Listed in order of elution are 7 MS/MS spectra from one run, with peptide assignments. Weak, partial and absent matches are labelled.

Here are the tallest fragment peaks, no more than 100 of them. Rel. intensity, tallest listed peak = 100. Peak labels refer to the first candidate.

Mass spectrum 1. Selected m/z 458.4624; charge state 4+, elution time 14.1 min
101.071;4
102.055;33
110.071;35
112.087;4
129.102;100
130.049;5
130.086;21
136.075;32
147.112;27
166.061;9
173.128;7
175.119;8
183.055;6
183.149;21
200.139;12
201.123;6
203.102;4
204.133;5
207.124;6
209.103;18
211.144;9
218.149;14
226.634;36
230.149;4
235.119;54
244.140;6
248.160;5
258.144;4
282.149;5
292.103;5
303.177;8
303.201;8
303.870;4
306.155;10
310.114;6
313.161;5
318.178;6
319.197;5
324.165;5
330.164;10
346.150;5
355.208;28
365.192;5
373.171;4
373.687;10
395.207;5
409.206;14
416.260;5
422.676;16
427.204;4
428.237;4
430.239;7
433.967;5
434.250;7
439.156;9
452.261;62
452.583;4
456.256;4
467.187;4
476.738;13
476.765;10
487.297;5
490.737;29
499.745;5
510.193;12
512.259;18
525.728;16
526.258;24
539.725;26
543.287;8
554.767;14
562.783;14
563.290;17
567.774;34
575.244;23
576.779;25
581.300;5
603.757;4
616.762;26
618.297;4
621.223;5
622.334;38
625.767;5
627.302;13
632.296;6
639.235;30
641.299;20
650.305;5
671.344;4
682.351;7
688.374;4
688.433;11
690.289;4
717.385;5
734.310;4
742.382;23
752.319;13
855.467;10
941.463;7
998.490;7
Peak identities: y1 (147.112), y2 (218.149), y3 (355.208), y4 (452.261), y4 2+ (226.634), y5 (581.300), y6 (682.351), y8 3+ (306.155), b2 (244.140), b6 2+ (422.676), b8 2+ (539.725), b9 2+ (575.244), b10 2+ (625.767), b11 2+ (690.289), y1-H2O (129.102), y1-NH3 (130.086), y2-H2O (200.139), y2-NH3 (201.123), y4-H2O (434.250), y5-H2O (563.290), y5-H2O 2+ (282.149), b3-H3PO4 (313.161), b4-H3PO4 (427.204), b6-H3PO4 2+ (373.687), b7-H3PO4 2+ (409.206), b8-H3PO4 2+ (490.737), b9-H3PO4 2+ (526.258), b10-H3PO4 2+ (576.779), b10-H2O 2+ (616.762), b11-H3PO4 2+ (641.299), prec-H3PO4 4+ (433.967), PH-CO internal (207.124), HA internal (209.103), PH internal (235.119), immonium E (102.055), immonium H (110.071), immonium R-NH3 (112.087), immonium Y (136.075)
Sequence: RSS[Phospho]NYRAYATEPHAK
How sure: probable, 85%
Could also be: RS[Phospho]SNYRAYATEPHAK, outside chance, 10%
These differ only in where the modification sits.
Modifications: phosphorylation on S3
Cleavages seen: 10 of 14
Protein: Troponin I, cardiac muscle (TNNI3, P19429)

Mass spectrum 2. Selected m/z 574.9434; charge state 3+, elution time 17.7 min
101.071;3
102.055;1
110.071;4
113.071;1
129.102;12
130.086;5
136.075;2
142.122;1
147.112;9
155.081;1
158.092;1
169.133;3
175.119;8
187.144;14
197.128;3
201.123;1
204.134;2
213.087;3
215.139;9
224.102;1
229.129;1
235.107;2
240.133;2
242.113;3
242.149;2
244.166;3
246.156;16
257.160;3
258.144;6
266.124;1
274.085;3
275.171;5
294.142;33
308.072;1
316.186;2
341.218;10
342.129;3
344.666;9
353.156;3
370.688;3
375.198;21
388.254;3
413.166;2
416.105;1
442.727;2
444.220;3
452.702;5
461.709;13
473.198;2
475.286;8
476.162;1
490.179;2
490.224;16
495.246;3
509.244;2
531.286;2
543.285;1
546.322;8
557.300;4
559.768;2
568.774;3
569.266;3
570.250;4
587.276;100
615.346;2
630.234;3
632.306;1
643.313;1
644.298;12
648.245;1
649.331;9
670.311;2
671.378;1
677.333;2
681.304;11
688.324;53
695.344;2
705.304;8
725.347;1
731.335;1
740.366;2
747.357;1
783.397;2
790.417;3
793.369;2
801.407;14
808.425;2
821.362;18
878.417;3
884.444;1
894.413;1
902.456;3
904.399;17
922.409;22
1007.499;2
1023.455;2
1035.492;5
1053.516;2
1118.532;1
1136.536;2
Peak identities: -
Sequence: unidentified

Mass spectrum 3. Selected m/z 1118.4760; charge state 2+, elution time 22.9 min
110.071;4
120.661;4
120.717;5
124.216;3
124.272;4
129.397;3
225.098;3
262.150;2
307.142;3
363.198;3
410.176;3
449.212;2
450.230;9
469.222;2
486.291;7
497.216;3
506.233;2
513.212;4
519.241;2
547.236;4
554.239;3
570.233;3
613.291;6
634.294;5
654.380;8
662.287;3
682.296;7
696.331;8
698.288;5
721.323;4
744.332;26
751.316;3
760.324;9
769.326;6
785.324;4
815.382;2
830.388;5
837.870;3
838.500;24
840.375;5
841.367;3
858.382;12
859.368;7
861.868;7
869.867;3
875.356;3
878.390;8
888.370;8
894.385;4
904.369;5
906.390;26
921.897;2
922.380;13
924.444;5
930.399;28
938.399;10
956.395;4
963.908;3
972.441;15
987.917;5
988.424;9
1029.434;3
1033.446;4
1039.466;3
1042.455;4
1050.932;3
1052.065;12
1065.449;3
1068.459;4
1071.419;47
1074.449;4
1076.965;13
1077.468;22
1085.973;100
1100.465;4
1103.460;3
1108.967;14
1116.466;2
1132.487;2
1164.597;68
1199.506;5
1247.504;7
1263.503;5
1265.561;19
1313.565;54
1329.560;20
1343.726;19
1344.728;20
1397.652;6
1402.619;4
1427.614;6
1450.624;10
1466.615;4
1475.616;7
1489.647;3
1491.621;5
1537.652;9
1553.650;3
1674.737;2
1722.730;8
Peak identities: y2 (262.150), y3 (363.198), y4 (450.230), y5 (613.291), y6 (744.332), y7 (859.368), y8 (972.441), y11 (1313.565), y12 (1450.624), y13 (1537.652), y13 2+ (769.326), y15 (1722.730), y15 2+ (861.868), y16 2+ (930.399), y17 2+ (987.917), b4 (513.212), b5 (570.233), b6 (698.288), b7 (785.324), b8 (922.380), b11 (1263.503), b13 (1491.621), b18 2+ (1065.449), y13-H2O 2+ (760.324), b4-CH4SO (449.212), b5-CH4SO (506.233), b6-CH4SO (634.294), b7-CH4SO (721.323), b8-CH4SO (858.382), b8-H2O (904.369), b11-CH4SO (1199.506), b13-CH4SO (1427.614), a8 (894.385), prec-CH4SO 2+ (1085.973), prec-H2O 2+ (1108.967), HGQS internal (410.176), immonium H (110.071), y17 2+ iso1 (988.424)
Sequence: LM[Oxidation]DHGQSHPEDIDMYSTRS with an M+1 precursor
How sure: secure, 98%
Could also be: none in contention
Modifications: oxidation on M2
Cleavages seen: 15 of 18
Protein: MICOS complex subunit MIC27 (APOOL, Q6UXV4)

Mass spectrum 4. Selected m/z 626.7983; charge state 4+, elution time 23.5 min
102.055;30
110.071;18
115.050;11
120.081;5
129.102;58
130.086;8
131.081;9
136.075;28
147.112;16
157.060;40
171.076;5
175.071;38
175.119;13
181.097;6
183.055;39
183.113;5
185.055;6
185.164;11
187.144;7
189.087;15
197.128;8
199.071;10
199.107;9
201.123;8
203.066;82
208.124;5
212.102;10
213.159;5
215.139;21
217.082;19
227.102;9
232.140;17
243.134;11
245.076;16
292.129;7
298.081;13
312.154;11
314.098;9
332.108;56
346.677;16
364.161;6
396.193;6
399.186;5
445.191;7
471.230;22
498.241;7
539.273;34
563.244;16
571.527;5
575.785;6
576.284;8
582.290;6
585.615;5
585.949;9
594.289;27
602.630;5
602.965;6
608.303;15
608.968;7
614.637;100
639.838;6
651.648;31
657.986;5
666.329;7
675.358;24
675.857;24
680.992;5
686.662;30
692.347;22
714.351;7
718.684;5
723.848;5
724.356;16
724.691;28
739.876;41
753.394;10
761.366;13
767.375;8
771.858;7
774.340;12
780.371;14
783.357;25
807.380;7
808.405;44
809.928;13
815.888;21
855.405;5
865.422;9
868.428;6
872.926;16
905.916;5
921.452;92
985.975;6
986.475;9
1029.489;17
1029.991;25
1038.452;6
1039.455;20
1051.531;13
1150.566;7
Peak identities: y1 (147.112), y8 (868.428), y13 2+ (666.329), y15 2+ (780.371), y16 2+ (815.888), y17 2+ (865.422), b2 (292.129), b5 (563.244), b7 (774.340), y1-H2O (129.102), y1-NH3 (130.086), y9-H2O (921.452), y14-H2O 2+ (714.351), y15-NH3 2+ (771.858), y16-NH3 2+ (807.380), b8-H2O (855.405), immonium E (102.055), immonium H (110.071), immonium F (120.081), immonium Y (136.075)
Sequence: YQEAAPNVANNTGPHAASC[Carbamidomethyl]FGAKK with an M+1 precursor
How sure: probable, 90%
Could also be: none in contention
Modifications: carbamidomethylation on C19
Cleavages seen: 8 of 23
Protein: Catenin delta-1 (CTNND1, O60716)

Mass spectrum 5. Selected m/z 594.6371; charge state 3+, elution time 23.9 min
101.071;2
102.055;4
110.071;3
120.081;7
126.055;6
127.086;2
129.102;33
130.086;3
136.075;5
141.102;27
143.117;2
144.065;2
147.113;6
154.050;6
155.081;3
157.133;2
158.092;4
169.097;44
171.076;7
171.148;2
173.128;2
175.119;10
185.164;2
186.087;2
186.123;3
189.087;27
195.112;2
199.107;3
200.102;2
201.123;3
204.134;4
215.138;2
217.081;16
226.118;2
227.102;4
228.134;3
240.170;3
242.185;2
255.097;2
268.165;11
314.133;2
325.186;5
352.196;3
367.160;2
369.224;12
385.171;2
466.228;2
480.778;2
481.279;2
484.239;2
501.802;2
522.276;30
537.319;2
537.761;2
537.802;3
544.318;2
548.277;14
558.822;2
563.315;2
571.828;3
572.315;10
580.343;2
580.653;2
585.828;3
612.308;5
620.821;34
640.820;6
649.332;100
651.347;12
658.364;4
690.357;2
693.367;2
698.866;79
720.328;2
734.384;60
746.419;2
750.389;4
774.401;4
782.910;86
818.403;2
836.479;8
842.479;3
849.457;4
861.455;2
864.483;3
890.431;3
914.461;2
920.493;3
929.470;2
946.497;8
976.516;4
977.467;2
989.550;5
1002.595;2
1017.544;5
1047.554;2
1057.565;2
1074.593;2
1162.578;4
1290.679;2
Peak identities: y1 (175.119), y5 (548.277), y7 (720.328), y9 (890.431), y12 2+ (620.821), y13 2+ (649.332), y14 2+ (698.866), y15 2+ (734.384), y16 2+ (782.910), y16 3+ (522.276), b2 (217.081), b3 (314.133), b4 (385.171), b5 (484.239), y1-NH3 (158.092), y12-NH3 2+ (612.308), y13-NH3 2+ (640.820), y14-NH3 2+ (690.357), y16-NH3 2+ (774.401), b4-H2O (367.160), b5-H2O (466.228), a2 (189.087), GP-CO internal (127.086), PA-CO internal (141.102), GP internal (155.081), PA internal (169.097), PP internal (195.112), EP-CO internal (199.107), EP internal (227.102), AVG internal (228.134), PAV internal (268.165), PAVG internal (325.186), immonium Q (101.071), immonium E (102.055)
Sequence: SEPAVGPPRGLGDQSASR with an M+1 precursor
How sure: secure, 99%
Could also be: none in contention
Modifications: none
Cleavages seen: 9 of 17
Protein: Sorbin and SH3 domain-containing protein 2 (SORBS2, O94875)

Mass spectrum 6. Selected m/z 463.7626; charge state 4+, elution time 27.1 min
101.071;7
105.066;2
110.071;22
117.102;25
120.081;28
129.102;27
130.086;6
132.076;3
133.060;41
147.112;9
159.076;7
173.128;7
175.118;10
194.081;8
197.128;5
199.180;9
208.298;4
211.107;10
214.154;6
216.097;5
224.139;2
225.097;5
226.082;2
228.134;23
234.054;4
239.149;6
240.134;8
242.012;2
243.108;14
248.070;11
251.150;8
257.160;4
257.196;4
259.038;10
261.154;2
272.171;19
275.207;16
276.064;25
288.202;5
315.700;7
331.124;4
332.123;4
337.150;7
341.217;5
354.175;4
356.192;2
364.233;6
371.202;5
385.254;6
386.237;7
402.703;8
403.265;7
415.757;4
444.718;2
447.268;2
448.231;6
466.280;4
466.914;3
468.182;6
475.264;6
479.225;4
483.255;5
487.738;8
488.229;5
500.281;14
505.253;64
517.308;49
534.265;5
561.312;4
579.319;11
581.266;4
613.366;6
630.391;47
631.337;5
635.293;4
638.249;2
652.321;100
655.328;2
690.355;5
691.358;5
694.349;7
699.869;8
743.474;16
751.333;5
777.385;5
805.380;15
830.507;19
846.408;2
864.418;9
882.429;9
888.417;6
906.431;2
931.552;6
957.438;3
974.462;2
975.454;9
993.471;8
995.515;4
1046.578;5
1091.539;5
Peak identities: y1 (147.112), y2 (275.207), y3 (403.265), y4 (517.308), y5 (630.391), y5 2+ (315.700), y6 (743.474), y7 (830.507), y7 2+ (415.757), y8 (931.552), y8 2+ (466.280), y9 (1046.578), y11 2+ (631.337), y12 2+ (699.869), y12 3+ (466.914), b2 (228.134), b3 (341.217), y1-H2O (129.102), y1-NH3 (130.086), y2-H2O (257.196), y3-H2O (385.254), y3-NH3 (386.237), y4-NH3 (500.281), y5-NH3 (613.366), y12-NH3 2+ (691.358), b2-NH3 (211.107), b10-H2O (1091.539), SQN[Deamidated] internal (331.124), INQ internal (356.192), LLH internal (364.233), NQK internal (371.202), HSQN[Deamidated] internal (468.182), immonium Q (101.071), immonium H (110.071)
Sequence: VQLLHSQN[Deamidated]TSLINQKK
How sure: probable, 90%
Could also be: VQLLHSQ[Deamidated]NTSLINQKK, outside chance, 10%
These differ only in where the modification sits.
Modifications: deamidation on N8
Cleavages seen: 13 of 15

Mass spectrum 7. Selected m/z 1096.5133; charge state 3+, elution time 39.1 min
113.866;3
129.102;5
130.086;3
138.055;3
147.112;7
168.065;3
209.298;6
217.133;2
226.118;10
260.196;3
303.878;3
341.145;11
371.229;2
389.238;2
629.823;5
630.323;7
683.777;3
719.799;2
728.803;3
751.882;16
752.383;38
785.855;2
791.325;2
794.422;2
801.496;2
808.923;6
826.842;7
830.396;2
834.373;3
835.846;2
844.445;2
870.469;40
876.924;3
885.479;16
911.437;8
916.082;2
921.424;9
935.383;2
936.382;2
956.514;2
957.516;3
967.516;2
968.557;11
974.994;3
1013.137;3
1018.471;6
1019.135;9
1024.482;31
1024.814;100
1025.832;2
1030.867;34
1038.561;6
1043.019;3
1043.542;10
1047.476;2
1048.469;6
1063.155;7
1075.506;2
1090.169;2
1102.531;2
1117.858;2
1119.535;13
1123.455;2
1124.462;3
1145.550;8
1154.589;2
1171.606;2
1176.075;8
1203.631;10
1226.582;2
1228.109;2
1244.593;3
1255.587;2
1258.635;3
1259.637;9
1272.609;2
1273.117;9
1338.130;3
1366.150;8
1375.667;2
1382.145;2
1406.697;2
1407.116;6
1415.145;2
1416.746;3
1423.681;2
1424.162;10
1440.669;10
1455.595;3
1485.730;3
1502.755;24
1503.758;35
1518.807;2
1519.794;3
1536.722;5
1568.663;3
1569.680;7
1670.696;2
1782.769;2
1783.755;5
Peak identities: y1 (147.112), y2 (260.196), y3 (389.238), y7 (885.479), y8 (956.514), y9 (1043.542), y11 (1259.637), y11 2+ (630.323), y12 (1406.697), y13 (1503.758), y13 2+ (752.383), y14 2+ (808.923), y15 2+ (844.445), y18 2+ (974.994), y21 2+ (1119.535), y22 2+ (1176.075), y23 2+ (1244.593), y24 2+ (1273.117), y26 2+ (1366.150), y27 2+ (1423.681), y29 3+ (1024.482), b9 (935.383), b10 (1048.469), b18 (1782.769), y1-H2O (129.102), y1-NH3 (130.086), y3-H2O (371.229), y10-H2O (1154.589), y13-H2O (1485.730), y27-NH3 2+ (1415.145), b16-NH3 2+ (791.325), b17-NH3 2+ (826.842), prec-NH3 3+ (1090.169), DPQ internal (341.145), b9 iso1 (936.382), y8 iso1 (957.516), y29 3+ iso1 (1024.814)
Sequence: VDPQDGEGHLSSDSSSALPFSQ[Deamidated]SAPQRDELK with an M+2 precursor
How sure: probable, 85%
Could also be: none in contention
Modifications: deamidation on Q22
Cleavages seen: 19 of 30
Protein: Xin actin-binding repeat-containing protein 1 (XIRP1, Q702N8)

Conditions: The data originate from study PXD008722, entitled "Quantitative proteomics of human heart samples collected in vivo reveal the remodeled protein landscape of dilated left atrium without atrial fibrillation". Sample from Homo sapiens. Sample details: material: right atrium biopsy; clinical group: mitral valve regurgitation; fraction: 12. Enzyme: trypsin. Peptides were fragmented with HCD and the spectra were recorded on Q Exactive.